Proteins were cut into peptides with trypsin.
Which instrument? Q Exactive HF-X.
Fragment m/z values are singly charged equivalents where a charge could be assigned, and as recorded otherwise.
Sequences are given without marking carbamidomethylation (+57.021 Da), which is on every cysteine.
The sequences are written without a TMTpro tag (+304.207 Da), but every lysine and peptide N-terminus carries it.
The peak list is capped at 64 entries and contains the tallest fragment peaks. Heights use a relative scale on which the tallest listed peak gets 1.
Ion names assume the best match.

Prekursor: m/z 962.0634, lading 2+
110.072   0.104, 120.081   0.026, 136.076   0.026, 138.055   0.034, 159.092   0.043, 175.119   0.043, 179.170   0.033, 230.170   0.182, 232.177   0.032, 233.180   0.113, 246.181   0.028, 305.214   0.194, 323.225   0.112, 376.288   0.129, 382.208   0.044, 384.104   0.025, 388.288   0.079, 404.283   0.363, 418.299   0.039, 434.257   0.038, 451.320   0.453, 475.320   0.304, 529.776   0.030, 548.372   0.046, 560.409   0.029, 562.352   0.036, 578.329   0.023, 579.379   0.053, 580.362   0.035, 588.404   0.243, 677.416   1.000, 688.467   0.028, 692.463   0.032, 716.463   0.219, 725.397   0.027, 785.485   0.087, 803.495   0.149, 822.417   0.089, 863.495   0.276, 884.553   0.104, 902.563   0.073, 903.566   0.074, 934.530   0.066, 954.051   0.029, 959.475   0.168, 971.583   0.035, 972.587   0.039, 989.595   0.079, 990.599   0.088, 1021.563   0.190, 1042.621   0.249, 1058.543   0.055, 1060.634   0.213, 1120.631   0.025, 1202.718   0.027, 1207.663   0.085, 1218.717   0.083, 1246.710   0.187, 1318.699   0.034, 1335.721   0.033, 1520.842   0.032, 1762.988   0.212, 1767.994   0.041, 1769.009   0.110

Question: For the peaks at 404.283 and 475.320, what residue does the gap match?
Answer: The gap comes to 71.037. The residue that fits is alanine (A), residue mass 71.037.

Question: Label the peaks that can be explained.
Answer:
677.42  y3
451.32  y1
404.28  b1
475.32  b2
863.50  y4
1042.62  b8-H2O
588.40  b3
716.46  b4
1060.63  b8
305.21  tag ion
1021.56  y6
1246.71  b9
803.50  b5
376.29  a1
884.55  b6-H2O
990.60  b7 M+1
785.49  b5-H2O
1207.66  y8
1218.72  a9
989.60  b7
903.57  b6 M+1
902.56  b6
934.53  y5
159.09  immonium W
972.59  b7-H2O M+1
562.35  y2-H2O
580.36  y2
971.58  b7-H2O
1318.70  y9-NH3
1335.72  y9
560.41  a3
688.47  a4
1120.63  y7

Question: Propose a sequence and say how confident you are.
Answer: VAIQSVSAWPEK (prob. 0.99)

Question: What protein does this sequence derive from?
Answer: Cytosolic non-specific dipeptidase (CNDP2, A0A9F2RA17), residues 27 to 38.

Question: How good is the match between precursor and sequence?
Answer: Using the theoretical m/z of 962.0634, one obtains an error of 0.0 ppm.

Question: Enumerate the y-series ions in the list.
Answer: y1, y2, y3, y4, y5, y6, y7, y8 and y9.

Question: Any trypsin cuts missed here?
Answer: None present.